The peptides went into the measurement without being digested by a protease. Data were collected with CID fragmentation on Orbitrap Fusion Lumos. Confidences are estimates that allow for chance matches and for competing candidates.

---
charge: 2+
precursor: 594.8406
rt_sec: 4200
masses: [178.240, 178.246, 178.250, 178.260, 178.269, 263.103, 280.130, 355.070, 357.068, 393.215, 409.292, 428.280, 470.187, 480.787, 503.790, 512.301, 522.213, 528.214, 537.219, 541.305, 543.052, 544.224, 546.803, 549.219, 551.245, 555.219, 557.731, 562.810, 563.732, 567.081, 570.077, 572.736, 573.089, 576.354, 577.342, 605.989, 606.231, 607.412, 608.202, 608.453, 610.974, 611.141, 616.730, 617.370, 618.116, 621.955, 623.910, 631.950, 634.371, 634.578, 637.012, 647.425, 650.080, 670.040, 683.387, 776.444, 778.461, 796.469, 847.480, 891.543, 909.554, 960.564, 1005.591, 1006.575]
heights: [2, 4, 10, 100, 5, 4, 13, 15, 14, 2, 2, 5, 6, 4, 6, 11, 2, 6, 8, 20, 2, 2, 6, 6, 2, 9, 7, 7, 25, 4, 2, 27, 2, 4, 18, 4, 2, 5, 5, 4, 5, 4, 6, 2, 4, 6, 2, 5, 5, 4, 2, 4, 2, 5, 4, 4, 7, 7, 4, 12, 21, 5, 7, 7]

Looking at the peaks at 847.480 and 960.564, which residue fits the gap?
The interval measures 113.084 and matches leucine or isoleucine (L/I), residue mass 113.084.

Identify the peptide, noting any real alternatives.
EVLANRLLNF (prob. 0.99)

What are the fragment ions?
263.103 y2-NH3
280.130 y2
393.215 y3
480.787 y8++
503.790 b9-NH3++
512.301 b9++
683.387 b6
776.444 y6
778.461 b7-H2O
796.469 b7
847.480 y7
891.543 b8-H2O
909.554 b8
960.564 y8
1005.591 b9-H2O
1006.575 b9-NH3

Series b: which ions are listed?
b6, b7, b8 and b9.

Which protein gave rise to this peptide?
DNA-dependent protein kinase catalytic subunit (PRKDC, P78527), residues 2209 to 2218.

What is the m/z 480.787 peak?
m/z 480.787 = y8++; the last 8 residues (LANRLLNF), charge 2+.